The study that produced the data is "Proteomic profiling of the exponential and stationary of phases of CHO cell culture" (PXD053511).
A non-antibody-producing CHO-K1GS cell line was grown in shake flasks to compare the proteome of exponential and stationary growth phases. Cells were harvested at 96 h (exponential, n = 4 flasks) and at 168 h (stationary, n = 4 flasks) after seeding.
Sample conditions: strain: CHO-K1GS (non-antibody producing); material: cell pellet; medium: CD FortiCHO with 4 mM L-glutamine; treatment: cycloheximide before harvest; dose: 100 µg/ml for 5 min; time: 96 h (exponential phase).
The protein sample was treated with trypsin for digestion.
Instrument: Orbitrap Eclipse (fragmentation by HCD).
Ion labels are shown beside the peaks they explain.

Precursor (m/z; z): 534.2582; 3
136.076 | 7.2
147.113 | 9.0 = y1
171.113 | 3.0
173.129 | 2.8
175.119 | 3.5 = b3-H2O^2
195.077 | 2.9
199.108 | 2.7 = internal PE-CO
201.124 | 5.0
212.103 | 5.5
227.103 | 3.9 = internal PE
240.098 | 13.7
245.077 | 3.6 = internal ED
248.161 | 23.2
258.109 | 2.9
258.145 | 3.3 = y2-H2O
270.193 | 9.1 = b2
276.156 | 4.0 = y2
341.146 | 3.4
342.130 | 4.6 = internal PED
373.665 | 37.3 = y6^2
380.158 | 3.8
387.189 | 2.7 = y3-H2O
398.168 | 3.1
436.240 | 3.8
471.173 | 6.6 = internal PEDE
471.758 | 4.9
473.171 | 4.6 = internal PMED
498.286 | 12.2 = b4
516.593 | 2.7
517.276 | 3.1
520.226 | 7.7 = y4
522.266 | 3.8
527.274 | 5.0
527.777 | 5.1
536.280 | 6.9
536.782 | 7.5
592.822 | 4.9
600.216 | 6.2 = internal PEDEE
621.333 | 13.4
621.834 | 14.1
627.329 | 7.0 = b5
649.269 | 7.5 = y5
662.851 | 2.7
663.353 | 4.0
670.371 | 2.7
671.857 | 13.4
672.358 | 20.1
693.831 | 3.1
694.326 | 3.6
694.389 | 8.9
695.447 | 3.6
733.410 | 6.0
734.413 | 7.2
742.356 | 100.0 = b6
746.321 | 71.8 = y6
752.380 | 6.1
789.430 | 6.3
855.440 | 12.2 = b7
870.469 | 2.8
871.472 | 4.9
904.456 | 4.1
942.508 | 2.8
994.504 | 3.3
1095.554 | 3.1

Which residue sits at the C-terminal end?
It is lysine (K).

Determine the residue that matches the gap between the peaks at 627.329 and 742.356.
Between the peaks lies a gap of 115.027, matching aspartate (D), for which the residue mass is 115.027.

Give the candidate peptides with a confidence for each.
1) RIPMEDIPEDEEK (high)

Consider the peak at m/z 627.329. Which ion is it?
The peak at m/z 627.329 is the ion b5, which here means the first 5 residues (RIPME), charge 1+.

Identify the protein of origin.
1-acyl-sn-glycerol-3-phosphate acyltransferase delta (Agpat4, G3HGQ9), residues 257 to 269.